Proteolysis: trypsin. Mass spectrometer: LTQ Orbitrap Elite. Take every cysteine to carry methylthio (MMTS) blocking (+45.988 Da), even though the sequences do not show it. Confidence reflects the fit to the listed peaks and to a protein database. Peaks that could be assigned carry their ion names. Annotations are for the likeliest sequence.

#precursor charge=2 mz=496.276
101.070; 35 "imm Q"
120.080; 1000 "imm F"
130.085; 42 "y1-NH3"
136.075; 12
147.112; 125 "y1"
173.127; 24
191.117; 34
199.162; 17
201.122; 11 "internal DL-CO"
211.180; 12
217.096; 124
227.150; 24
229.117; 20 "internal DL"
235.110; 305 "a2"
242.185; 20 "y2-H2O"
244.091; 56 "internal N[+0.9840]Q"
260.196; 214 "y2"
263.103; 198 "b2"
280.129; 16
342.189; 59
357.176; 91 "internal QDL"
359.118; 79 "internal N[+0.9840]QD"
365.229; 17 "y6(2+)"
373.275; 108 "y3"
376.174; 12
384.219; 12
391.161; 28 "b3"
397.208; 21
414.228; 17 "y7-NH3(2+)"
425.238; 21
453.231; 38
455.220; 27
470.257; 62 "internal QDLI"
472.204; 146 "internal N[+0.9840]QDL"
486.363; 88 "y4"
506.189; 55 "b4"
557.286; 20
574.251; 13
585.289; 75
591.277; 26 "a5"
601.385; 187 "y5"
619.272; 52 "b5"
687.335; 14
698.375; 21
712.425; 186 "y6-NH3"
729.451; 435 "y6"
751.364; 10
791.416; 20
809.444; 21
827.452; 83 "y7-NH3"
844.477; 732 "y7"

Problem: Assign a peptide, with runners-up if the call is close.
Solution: FN[+0.9840]QDLILK
Reliability: very strong, 99%